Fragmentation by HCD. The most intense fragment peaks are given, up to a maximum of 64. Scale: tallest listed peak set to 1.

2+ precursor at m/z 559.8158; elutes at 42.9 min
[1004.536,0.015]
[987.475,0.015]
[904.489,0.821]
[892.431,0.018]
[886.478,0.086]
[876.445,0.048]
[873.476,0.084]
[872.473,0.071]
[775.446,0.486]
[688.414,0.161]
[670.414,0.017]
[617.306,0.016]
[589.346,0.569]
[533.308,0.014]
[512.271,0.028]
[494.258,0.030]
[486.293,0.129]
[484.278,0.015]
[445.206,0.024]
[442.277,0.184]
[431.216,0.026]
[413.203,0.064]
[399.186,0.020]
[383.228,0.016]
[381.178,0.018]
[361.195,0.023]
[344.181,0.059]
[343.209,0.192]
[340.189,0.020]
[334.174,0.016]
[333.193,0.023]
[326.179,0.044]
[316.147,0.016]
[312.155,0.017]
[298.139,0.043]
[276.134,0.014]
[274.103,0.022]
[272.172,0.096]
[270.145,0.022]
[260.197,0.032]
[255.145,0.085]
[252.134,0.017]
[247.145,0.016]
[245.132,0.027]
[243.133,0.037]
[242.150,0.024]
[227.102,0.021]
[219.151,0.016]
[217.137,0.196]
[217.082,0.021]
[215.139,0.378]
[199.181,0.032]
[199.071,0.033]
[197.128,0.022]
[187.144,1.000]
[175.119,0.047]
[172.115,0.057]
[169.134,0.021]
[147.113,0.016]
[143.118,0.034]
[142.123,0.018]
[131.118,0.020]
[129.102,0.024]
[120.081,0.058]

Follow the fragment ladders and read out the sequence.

For precursor m/z 559.8158 and charge 2+: neutral mass 1117.617 Da.

The y ladder begins at 19.018 (water plus a proton) and is read from the C-terminus:
y1 175.119: +156.101 = R
y2 272.172: +97.053 = P
y3 343.209: +71.037 = A
y4 442.277: +99.068 = V
y5 589.346: +147.069 = F
y6 688.414: +99.068 = V
y7 775.446: +87.032 = S
y8 904.489: +129.043 = E
Beyond the last y ion, up to the whole peptide (MH+): 214.14 = a gap consistent with L/I + T

b series (read from the N-terminus; start 1.007, a proton):
b2 215.139: +214.132 = a gap consistent with L/I + T
b3 344.181: +129.042 = E
b4 431.216: +87.035 = S

Result: (214.132 Da)ESVFVAPR, incomplete where a mass is shown.

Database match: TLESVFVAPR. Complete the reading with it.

TL accounts for the 214.132 gap (calc. 214.132).
Total: 1117.613 Da calculated, 1117.617 Da from the precursor.

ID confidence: very strong, 99%
Fragment assignments: imm. F 120.081, y1 175.119, a2 187.144, b2-H2O 197.128, internal ES-H2O 199.071, b2 215.139, internal ES 217.082, internal VF-CO 219.151, internal LE 243.133, internal VF 247.145, y2-NH3 255.145, y2 272.172, y3-NH3 326.179, internal SVF 334.174, y3 343.209, b3 344.181, b4-H2O 413.203, b4 431.216, y4 442.277, b5-H2O 512.271, y5 589.346, y6 688.414, y7 775.446, y8-H2O 886.478, y8 904.489